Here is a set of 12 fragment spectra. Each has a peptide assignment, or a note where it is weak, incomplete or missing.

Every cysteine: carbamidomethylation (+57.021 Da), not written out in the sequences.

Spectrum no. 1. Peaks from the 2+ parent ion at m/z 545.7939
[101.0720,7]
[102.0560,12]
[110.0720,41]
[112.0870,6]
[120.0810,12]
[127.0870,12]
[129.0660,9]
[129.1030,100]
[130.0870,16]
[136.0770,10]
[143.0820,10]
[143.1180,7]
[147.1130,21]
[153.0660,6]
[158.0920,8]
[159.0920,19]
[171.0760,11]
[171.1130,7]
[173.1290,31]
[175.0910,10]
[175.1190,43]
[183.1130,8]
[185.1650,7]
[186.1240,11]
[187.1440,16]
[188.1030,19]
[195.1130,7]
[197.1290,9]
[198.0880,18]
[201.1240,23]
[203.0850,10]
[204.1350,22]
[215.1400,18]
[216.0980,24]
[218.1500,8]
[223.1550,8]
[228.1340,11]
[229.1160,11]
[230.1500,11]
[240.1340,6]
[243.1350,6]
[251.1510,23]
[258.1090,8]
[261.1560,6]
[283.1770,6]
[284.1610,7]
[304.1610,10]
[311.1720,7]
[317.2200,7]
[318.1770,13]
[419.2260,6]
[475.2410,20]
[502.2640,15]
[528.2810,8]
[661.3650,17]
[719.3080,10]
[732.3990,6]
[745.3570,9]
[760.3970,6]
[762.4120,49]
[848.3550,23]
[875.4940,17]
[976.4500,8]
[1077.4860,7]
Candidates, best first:
* NTITNTLSAR: 90%
PTMs: none | Calculated mass: 1089.5778 Da | Source protein: Uncharacterized protein (NCU06081, V5IKJ0) | Protein's organism: Neurospora crassa
Interpreted peaks: 112.09 [immonium R-NH3]; 158.09 [y(1)-NH3]; 175.12 [y(1)]; 188.10 [a(2)]; 198.09 [b(2)-H2O]; 216.10 [b(2)]; 311.17 [b(3)-H2O]; 661.37 [y(6)]; 762.41 [y(7)]; 875.49 [y(8)]

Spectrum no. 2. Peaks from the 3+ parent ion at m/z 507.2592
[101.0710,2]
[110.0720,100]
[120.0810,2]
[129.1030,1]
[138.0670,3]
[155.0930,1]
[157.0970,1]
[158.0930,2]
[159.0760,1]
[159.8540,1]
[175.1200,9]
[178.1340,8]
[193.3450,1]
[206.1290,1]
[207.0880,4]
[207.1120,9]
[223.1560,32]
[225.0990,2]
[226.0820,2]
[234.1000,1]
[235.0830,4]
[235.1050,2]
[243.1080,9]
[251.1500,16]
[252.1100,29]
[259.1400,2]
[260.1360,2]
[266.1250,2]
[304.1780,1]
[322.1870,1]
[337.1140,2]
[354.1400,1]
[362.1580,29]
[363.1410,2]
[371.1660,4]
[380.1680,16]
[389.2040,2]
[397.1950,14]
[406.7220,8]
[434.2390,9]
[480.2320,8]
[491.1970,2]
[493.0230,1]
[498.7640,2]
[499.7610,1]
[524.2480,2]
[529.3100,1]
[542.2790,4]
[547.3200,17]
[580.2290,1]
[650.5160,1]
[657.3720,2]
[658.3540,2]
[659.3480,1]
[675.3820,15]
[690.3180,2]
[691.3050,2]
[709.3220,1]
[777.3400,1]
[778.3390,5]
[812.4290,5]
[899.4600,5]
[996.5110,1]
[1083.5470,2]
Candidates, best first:
* HIADSPSHQLSATR: 99%
PTMs: none | Calculated mass: 1518.7539 Da | Source protein: Small ribosomal subunit protein uS4m (NAM9, Q7SA90) | Protein's organism: Neurospora crassa
Interpreted peaks: 101.07 [immonium Q]; 110.07 [immonium H]; 158.09 [y(1)-NH3]; 159.08 [int. SA]; 175.12 [y(1)]; 207.09 [int. SH-H2O]; 223.16 [a(2)]; 225.10 [int. SH]; 251.15 [b(2)]; 259.14 [y(2)-NH3]; 266.13 [int. HQ]; 304.18 [b(3)-H2O]; 322.19 [b(3)]; 406.72 [y(7) 2+]; 434.24 [y(4)]; 498.76 [y(9) 2+]; 524.25 [b(5)]; 529.31 [y(5)-H2O]; 542.28 [y(10) 2+]; 547.32 [y(5)]; 657.37 [y(6)-H2O]; 658.35 [y(6)-NH3]; 675.38 [y(6)]; 690.32 [b(7)-H2O]; 812.43 [y(7)]; 899.46 [y(8)]; 996.51 [y(9)]; 1083.55 [y(10)]

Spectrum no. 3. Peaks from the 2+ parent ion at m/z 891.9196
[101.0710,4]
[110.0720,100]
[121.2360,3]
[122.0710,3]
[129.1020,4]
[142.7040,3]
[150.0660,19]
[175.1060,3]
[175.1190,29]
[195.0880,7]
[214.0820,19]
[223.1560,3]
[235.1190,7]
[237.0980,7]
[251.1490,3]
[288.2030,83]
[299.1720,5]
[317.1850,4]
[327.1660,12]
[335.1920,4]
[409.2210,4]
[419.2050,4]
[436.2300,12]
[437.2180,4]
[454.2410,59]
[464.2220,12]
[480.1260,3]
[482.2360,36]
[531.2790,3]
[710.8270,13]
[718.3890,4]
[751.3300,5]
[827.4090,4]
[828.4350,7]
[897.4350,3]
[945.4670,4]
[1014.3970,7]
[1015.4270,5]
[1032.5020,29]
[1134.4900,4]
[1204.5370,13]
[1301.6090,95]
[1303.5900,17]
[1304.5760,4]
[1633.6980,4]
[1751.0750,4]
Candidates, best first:
* GSSLHPGDSTQAQNDIR: 90%
PTMs: none | Calculated mass: 1781.8293 Da | Source protein: Uncharacterized protein (NCU06506, Q7RYG9) | Protein's organism: Neurospora crassa
Interpreted peaks: 101.07 [immonium Q]; 110.07 [immonium H]; 175.12 [y(1)]; 214.08 [b(3)-H2O]; 223.16 [int. LH-CO]; 235.12 [int. HP]; 251.15 [int. LH]; 288.20 [y(2)]; 327.17 [b(4)-H2O]; 454.24 [a(5)]; 464.22 [b(5)-H2O]; 482.24 [b(5)]; 710.83 [y(13)-H2O 2+]; 751.33 [b(8)]; 827.41 [y(7)-NH3]; 945.47 [y(8)]; 1032.50 [y(9)]; 1204.54 [y(11)]; 1301.61 [y(12)]

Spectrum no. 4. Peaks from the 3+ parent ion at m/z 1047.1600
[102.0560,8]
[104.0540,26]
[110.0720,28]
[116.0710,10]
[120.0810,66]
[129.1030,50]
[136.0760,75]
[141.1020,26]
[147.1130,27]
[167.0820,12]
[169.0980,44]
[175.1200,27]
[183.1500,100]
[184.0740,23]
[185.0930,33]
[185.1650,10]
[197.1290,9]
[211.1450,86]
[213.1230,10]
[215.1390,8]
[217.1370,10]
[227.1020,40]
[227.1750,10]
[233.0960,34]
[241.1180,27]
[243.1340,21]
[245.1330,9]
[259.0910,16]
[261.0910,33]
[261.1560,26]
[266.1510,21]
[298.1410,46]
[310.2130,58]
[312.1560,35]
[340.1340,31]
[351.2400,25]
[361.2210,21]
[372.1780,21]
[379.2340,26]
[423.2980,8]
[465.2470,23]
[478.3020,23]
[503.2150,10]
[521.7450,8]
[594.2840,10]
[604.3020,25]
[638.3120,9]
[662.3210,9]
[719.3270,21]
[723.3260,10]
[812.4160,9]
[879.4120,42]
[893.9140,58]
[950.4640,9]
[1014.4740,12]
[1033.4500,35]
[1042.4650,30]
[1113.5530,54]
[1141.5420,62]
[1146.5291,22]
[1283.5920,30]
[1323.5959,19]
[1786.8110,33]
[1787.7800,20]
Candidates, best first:
* EMPAPIVIEEMIPMFQHLAQDDQDSVR: 90%
PTMs: none | Calculated mass: 3138.4824 Da | Source protein: Protein phosphatase PP2A regulatory subunit A (NCU00488, A7UVV2) | Protein's organism: Neurospora crassa
Interpreted peaks: 102.06 [a(1)]; 104.05 [immonium M]; 110.07 [immonium H]; 120.08 [immonium F]; 175.12 [y(1)]; 233.10 [a(2)]; 261.09 [b(2)]; 266.15 [int. PAP]; 310.21 [int. PIV]; 340.13 [b(3)-H2O]; 361.22 [y(3)]; 372.18 [int. IEE]; 379.23 [int. PAPI]; 423.30 [int. PIVI]; 478.30 [int. PAPIV]; 503.22 [int. IEEM]; 604.30 [y(5)]; 719.33 [y(6)]; 893.91 [y(15) 2+]; 950.46 [y(16) 2+]; 1033.45 [y(9)]; 1146.53 [y(10)]; 1283.59 [y(11)]; 1786.81 [y(15)]

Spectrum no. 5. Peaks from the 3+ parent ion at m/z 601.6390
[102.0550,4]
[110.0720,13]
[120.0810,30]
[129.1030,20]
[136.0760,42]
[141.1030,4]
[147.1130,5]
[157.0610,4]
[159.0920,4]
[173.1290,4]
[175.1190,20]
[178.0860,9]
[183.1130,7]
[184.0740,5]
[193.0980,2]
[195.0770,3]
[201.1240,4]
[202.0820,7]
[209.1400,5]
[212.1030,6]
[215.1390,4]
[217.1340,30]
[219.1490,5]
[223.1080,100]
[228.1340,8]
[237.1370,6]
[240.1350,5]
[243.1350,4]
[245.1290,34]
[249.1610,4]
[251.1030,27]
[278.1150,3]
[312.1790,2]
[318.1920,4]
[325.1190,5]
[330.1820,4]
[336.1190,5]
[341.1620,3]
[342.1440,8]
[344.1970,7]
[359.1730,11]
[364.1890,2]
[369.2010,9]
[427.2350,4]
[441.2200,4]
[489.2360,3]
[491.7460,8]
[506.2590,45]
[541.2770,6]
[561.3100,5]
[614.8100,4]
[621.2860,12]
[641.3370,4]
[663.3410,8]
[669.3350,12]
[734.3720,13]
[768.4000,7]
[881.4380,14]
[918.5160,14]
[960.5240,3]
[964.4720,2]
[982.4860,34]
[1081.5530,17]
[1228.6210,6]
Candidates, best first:
* SYINPFVTFLDHGHR: 99%
PTMs: none | Calculated mass: 1801.8900 Da | Source protein: Protein transport protein sec24 (sec24, Q7S4P3) | Protein's organism: Neurospora crassa
Interpreted peaks: 110.07 [immonium H]; 120.08 [immonium F]; 136.08 [immonium Y]; 173.13 [int. VT-CO]; 175.12 [y(1)]; 183.11 [int. VT-H2O]; 201.12 [int. VT]; 212.10 [int. NP]; 217.13 [int. PF-CO]; 223.11 [a(2)]; 228.13 [int. IN]; 245.13 [int. PF]; 251.10 [b(2)]; 312.18 [y(2)]; 344.20 [int. PFV]; 359.17 [y(6)-NH3 2+]; 364.19 [b(3)]; 369.20 [y(3)]; 441.22 [y(7) 2+]; 489.24 [y(4)-NH3]; 491.75 [y(8) 2+]; 506.26 [y(4)]; 541.28 [y(9) 2+]; 614.81 [y(10) 2+]; 621.29 [y(5)]; 663.34 [y(11) 2+]; 734.37 [y(6)]; 881.44 [y(7)]; 964.47 [y(8)-H2O]; 982.49 [y(8)]; 1081.55 [y(9)]; 1228.62 [y(10)]

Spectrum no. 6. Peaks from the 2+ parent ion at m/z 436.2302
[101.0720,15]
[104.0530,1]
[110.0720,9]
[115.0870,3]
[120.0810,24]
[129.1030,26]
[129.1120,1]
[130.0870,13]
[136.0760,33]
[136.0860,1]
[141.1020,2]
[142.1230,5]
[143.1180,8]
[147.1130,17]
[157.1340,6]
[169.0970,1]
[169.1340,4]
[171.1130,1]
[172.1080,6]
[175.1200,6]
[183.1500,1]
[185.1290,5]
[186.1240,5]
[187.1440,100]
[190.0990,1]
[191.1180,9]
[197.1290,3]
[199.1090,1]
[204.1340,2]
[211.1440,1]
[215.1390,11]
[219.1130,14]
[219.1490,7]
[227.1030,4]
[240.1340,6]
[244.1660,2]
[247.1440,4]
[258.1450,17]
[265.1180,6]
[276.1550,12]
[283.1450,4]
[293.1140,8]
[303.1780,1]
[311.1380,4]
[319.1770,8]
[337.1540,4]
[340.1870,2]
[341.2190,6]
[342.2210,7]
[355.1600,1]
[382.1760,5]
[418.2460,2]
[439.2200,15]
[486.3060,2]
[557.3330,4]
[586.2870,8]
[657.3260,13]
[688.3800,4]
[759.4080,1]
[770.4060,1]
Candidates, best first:
* TLAFYEK: 99%
PTMs: none | Calculated mass: 870.4487 Da | Source protein: Aminopeptidase (NCU09228, Q7S394) | Protein's organism: Neurospora crassa
Interpreted peaks: 120.08 [immonium F]; 129.10 [y(1)-H2O]; 130.09 [y(1)-NH3]; 136.08 [immonium Y]; 147.11 [y(1)]; 157.13 [int. LA-CO]; 185.13 [int. LA]; 187.14 [a(2)]; 191.12 [int. AF-CO]; 197.13 [b(2)-H2O]; 215.14 [b(2)]; 219.11 [int. AF]; 258.15 [y(2)-H2O]; 265.12 [int. YE-CO]; 276.16 [y(2)]; 283.15 [int. FY-CO]; 293.11 [int. YE]; 311.14 [int. FY]; 382.18 [int. AFY]; 439.22 [y(3)]; 586.29 [y(4)]; 657.33 [y(5)]; 770.41 [y(6)]

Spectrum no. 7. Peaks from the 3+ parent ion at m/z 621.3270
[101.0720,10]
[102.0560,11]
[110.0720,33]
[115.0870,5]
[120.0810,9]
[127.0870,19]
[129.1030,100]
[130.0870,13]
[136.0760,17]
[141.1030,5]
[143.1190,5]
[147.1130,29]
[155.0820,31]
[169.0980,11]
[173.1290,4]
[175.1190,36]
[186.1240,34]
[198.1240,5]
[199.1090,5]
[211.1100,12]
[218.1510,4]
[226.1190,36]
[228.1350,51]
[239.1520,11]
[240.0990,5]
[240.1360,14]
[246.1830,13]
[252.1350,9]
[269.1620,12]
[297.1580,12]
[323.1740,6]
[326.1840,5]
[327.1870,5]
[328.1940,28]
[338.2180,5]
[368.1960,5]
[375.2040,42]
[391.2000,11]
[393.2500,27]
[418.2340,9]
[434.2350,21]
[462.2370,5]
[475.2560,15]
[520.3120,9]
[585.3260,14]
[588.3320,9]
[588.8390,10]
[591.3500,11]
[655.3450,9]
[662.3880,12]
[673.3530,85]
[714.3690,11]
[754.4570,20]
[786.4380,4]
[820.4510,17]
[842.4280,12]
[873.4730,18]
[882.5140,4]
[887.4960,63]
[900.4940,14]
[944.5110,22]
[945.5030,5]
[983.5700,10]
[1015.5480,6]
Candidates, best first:
* KLDEVEQAEGTAAASSKK: 90%
PTMs: none | Calculated mass: 1860.9429 Da | Source protein: Histone acetyltransferase type B catalytic subunit (hat-1, Q7RYU8) | Protein's organism: Neurospora crassa
Interpreted peaks: 101.07 [immonium Q]; 102.06 [immonium E]; 129.10 [y(1)-H2O]; 130.09 [y(1)-NH3]; 147.11 [y(1)]; 475.26 [y(10) 2+]; 520.31 [y(5)]; 585.33 [b(5)]; 591.35 [y(6)]; 662.39 [y(7)]; 714.37 [b(6)]; 820.45 [y(9)]; 842.43 [b(7)]

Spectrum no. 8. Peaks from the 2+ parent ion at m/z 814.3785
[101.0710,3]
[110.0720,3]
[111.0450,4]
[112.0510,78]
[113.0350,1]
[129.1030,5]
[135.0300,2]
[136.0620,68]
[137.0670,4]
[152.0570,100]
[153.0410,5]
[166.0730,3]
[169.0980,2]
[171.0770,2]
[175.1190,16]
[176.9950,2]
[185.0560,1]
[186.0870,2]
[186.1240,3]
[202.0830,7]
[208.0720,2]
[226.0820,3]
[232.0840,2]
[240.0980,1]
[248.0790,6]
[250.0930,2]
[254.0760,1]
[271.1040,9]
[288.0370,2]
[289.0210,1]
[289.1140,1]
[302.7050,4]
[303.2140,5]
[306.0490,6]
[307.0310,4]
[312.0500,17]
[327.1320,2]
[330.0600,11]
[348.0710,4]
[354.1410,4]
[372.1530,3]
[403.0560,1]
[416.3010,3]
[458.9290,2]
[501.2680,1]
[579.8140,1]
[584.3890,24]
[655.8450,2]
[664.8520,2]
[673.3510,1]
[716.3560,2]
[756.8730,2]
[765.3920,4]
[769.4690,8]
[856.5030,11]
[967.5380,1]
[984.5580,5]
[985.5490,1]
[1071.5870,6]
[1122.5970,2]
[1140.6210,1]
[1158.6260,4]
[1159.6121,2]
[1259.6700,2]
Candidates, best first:
* SNS[+79.9663]TSSQSGQPALKR: 80%
* SNST[+79.9663]SSQSGQPALKR: 15%
The doubt is over which residue is modified.
Source protein: histidine kinase (NCU01823, Q7RWB9) | Protein's organism: Neurospora crassa
Interpreted peaks, assuming the first: 101.07 [immonium Q]; 175.12 [y(1)]; 185.06 [b(2)-NH3]; 202.08 [b(2)]; 271.10 [b(3)-H3PO4]; 303.21 [y(2)]; 372.15 [b(4)-H3PO4]; 416.30 [y(3)]; 579.81 [y(11) 2+]; 584.39 [y(5)]; 664.85 [y(13)-H3PO4 2+]; 765.39 [precursor-H3PO4 2+]; 769.47 [y(7)]; 856.50 [y(8)]; 967.54 [y(9)-NH3]; 984.56 [y(9)]; 1071.59 [y(10)]; 1140.62 [y(11)-H2O]; 1158.63 [y(11)]; 1259.67 [y(12)]

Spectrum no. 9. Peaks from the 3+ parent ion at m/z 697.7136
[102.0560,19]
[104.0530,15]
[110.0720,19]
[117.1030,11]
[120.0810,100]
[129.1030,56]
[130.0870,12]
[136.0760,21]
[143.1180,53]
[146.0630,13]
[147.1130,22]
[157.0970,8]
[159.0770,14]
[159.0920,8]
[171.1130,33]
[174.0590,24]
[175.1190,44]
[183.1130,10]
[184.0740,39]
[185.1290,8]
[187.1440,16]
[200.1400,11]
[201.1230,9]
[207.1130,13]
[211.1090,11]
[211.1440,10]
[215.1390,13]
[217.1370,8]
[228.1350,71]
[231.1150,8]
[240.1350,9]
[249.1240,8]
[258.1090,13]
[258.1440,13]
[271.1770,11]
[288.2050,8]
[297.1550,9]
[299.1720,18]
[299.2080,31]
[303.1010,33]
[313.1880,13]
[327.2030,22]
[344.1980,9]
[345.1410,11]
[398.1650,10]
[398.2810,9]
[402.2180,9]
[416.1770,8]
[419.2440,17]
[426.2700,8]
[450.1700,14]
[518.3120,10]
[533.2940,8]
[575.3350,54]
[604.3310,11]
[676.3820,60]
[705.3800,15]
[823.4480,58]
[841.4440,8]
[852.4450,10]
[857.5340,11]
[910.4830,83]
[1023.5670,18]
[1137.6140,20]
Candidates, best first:
* GIGVVSAADALNLSFTGVMLR: 99%
PTMs: none | Calculated mass: 2090.1194 Da | Source protein: NADH-ubiquinone oxidoreductase 49 kDa subunit, mitochondrial (nuo-49, P22142) | Protein's organism: Neurospora crassa
Interpreted peaks: 104.05 [immonium M]; 120.08 [immonium F]; 129.10 [int. GV-CO]; 143.12 [a(2)]; 157.10 [int. GV]; 159.08 [int. SA]; 171.11 [b(2)]; 175.12 [y(1)]; 183.11 [int. LS-H2O]; 185.13 [int. AL]; 200.14 [a(3)]; 201.12 [int. LS]; 228.14 [b(3)]; 231.12 [int. VM]; 240.14 [int. VSA-H2O]; 249.12 [int. FT]; 258.11 [int. AAD]; 258.14 [int. VSA]; 271.18 [y(2)-NH3]; 288.21 [y(2)]; 299.17 [int. ALN]; 299.21 [a(4)]; 327.20 [b(4)]; 344.20 [int. VML]; 345.14 [int. SAAD]; 402.22 [y(3)-NH3]; 419.24 [y(3)]; 426.27 [b(5)]; 518.31 [y(4)]; 575.34 [y(5)]; 676.38 [y(6)]; 823.45 [y(7)]; 841.44 [b(10)]; 910.48 [y(8)]; 1023.57 [y(9)]; 1137.61 [y(10)]

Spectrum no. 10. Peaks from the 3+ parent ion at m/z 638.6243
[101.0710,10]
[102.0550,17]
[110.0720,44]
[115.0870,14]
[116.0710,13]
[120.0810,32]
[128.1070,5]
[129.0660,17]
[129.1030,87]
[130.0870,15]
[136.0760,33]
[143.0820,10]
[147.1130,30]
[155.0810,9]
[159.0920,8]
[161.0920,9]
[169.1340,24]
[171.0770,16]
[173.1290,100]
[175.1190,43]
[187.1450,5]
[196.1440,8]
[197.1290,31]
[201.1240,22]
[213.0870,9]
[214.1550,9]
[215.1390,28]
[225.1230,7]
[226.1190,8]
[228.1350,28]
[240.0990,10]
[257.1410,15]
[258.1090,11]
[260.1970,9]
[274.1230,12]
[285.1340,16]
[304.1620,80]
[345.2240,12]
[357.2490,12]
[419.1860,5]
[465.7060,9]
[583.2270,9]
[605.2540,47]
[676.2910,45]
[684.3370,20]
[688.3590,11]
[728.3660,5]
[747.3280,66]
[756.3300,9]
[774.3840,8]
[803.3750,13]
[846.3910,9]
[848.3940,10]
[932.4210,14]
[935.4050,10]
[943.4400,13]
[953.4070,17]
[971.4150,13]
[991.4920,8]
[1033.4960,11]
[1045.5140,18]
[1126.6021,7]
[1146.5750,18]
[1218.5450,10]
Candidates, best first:
* SIGDWHSTSPVAAGEDER: 99%
PTMs: none | Calculated mass: 1912.8551 Da | Source protein: phosphoadenylyl-sulfate reductase (thioredoxin) (NCU02005, Q7SFM7) | Protein's organism: Neurospora crassa
Interpreted peaks: 101.07 [int. AG-CO]; 102.06 [immonium E]; 110.07 [immonium H]; 115.09 [int. AA-CO]; 129.07 [int. AG]; 143.08 [int. AA]; 159.09 [immonium W]; 169.13 [int. PV-CO]; 173.13 [a(2)]; 175.12 [y(1)]; 197.13 [int. PV]; 201.12 [b(2)]; 240.10 [int. AGE-H2O]; 258.11 [int. AGE]; 304.16 [y(2)]; 419.19 [y(3)]; 605.25 [y(5)]; 676.29 [y(6)]; 747.33 [y(7)]; 846.39 [y(8)]; 943.44 [y(9)]; 953.41 [b(9)-H2O]; 971.42 [b(9)]; 1218.55 [y(12)]

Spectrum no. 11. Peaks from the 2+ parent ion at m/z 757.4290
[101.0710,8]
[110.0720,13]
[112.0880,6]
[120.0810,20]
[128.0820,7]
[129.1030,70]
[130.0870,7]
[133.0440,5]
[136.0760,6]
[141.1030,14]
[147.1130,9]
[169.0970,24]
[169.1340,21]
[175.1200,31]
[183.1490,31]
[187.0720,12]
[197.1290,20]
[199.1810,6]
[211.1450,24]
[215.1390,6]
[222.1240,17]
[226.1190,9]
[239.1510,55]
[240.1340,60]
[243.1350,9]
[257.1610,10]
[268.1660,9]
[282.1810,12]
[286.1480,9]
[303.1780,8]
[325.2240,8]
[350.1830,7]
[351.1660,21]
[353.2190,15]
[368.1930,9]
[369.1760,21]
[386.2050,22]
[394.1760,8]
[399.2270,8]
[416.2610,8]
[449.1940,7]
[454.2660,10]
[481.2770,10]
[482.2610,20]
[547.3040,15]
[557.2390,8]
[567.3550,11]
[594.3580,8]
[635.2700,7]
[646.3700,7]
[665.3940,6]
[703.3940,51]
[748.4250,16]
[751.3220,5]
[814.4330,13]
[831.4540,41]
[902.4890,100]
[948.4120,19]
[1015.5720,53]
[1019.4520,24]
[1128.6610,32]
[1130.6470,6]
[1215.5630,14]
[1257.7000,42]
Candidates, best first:
* QKELLAQGVMIQR: 99%
PTMs: none | Calculated mass: 1512.8446 Da | Source protein: Eukaryotic translation initiation factor 3 subunit C (nip-1, Q7SBD4) | Protein's organism: Neurospora crassa
Interpreted peaks: 101.07 [a(1)]; 112.09 [immonium R-NH3]; 175.12 [y(1)]; 215.14 [int. EL-CO]; 239.15 [b(2)-H2O]; 240.13 [b(2)-NH3]; 243.14 [int. EL]; 257.16 [b(2)]; 286.15 [y(2)-NH3]; 303.18 [y(2)]; 368.19 [b(3)-H2O]; 369.18 [b(3)-NH3]; 386.21 [b(3)]; 416.26 [y(3)]; 481.28 [b(4)-H2O]; 482.26 [b(4)-NH3]; 547.30 [y(4)]; 594.36 [b(5)-H2O]; 646.37 [y(5)]; 665.39 [b(6)-H2O]; 703.39 [y(6)]; 748.43 [precursor-H2O 2+]; 814.43 [y(7)-NH3]; 831.45 [y(7)]; 902.49 [y(8)]; 1015.57 [y(9)]; 1128.66 [y(10)]; 1257.70 [y(11)]

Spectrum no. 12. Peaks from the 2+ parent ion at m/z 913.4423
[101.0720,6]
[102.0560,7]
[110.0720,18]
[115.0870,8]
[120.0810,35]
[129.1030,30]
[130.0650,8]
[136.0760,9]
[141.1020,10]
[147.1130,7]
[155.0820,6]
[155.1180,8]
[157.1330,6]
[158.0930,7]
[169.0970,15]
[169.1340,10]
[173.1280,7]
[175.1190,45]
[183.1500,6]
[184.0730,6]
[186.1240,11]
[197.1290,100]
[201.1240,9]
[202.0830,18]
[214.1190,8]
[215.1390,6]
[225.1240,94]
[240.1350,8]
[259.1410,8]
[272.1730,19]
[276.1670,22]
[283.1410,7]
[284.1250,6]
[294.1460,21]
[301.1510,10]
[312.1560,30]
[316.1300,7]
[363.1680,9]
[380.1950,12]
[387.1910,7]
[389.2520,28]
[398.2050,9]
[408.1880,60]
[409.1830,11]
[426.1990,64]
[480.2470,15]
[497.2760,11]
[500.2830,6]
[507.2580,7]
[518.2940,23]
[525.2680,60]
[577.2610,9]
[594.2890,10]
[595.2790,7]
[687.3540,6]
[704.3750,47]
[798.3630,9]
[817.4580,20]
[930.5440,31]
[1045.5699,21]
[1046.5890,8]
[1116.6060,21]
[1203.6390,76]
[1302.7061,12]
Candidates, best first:
* [+42.0106]-S[+79.9663]LSNVSADLIWEITR: 50%
* [+42.0106]-SLS[+79.9663]NVSADLIWEITR: 45%
The doubt is over which residue is modified.
Source protein: Ribosomal eL28/Mak16 domain-containing protein (NCU06210, Q7SBB3) | Protein's organism: Neurospora crassa
Interpreted peaks, assuming the first: 102.06 [immonium E]; 158.09 [y(1)-NH3]; 173.13 [int. LS-CO]; 175.12 [y(1)]; 184.07 [int. SN-H2O]; 186.12 [int. NV-CO]; 197.13 [int. IT-H2O]; 201.12 [int. LS]; 202.08 [int. SN]; 214.12 [int. NV]; 215.14 [int. IT]; 225.12 [b(2)-H3PO4]; 259.14 [y(2)-NH3]; 276.17 [y(2)]; 283.14 [int. SNV-H2O]; 301.15 [int. SNV]; 312.16 [b(3)-H3PO4]; 316.13 [int. WE]; 387.19 [int. SADL]; 389.25 [y(3)]; 426.20 [b(4)-H3PO4]; 500.28 [y(4)-H2O]; 518.29 [y(4)]; 525.27 [b(5)-H3PO4]; 687.35 [y(5)-NH3]; 704.38 [y(5)]; 798.36 [b(8)-H3PO4]; 817.46 [y(6)]; 930.54 [y(7)]; 1045.57 [y(8)]; 1116.61 [y(9)]; 1203.64 [y(10)]; 1302.71 [y(11)]

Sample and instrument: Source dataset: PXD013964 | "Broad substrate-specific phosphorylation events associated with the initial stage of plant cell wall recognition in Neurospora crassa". The biological source of the sample is Neurospora crassa. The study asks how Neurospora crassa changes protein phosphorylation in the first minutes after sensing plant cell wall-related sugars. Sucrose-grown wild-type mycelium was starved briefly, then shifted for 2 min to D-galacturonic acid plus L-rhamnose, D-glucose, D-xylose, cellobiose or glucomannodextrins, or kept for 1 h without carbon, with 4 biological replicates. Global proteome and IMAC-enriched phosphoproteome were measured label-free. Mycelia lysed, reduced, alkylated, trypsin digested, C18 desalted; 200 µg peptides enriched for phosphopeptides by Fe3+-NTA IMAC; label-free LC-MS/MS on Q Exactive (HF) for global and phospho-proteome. The sample was digested using trypsin.